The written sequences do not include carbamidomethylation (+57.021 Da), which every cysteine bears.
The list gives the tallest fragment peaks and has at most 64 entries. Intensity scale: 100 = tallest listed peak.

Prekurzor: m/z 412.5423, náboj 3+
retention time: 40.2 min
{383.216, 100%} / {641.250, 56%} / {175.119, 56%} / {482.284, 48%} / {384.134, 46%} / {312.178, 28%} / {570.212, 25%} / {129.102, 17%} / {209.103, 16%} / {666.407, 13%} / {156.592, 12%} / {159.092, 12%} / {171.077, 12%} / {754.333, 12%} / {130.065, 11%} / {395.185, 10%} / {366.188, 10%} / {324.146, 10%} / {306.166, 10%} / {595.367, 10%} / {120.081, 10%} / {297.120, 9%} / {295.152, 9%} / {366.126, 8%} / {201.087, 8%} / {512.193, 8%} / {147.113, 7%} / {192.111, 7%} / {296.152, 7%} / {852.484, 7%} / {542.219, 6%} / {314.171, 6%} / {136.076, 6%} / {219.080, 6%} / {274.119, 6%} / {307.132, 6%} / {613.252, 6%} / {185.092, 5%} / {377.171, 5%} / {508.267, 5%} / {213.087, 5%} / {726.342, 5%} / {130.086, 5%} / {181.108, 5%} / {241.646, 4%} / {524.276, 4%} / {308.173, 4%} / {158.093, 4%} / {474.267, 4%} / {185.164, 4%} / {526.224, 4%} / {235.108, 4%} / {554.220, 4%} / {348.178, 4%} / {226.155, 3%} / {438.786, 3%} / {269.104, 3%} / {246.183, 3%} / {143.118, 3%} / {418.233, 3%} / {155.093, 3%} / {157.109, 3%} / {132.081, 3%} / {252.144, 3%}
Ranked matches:
- DMHWALVAHR (firm)
PTMs: none; Error: +1.7 ppm; Bond coverage: 7 of 9; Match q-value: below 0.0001; Observed mass: 1234.605 Da; Order not shown by the fragments: D1-H3
Identified fragments:
- y2 2+, 156.59
- y1-H2O, 157.11
- y1-NH3, 158.09
- imm W, 159.09
- y1, 175.12
- internal AH-CO, 181.11
- y3 2+, 192.11
- internal AH, 209.10
- a2, 219.08
- y4 2+, 241.65
- internal MH, 269.10
- y2-NH3, 295.15
- internal HW-CO, 296.15
- internal VAH, 308.17
- y2, 312.18
- internal HW, 324.15
- b3-H2O, 366.13
- y3-NH3, 366.19
- y3, 383.22
- b3, 384.13
- internal HWA, 395.19
- y7-NH3 2+, 418.23
- y4, 482.28
- internal HWAL, 508.27
- internal MHWA, 526.22
- a4, 542.22
- b4, 570.21
- y5, 595.37
- a5, 613.25
- b5, 641.25
- y6, 666.41
- a6, 726.34
- b6, 754.33
- y7, 852.48

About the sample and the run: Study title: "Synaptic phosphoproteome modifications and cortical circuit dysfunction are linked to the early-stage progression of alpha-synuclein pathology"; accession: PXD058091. Sample origin: Mus musculus. Proteolysis was carried out with trypsin. The fragmentation method was HCD, and the measurements were made on Orbitrap Fusion Lumos.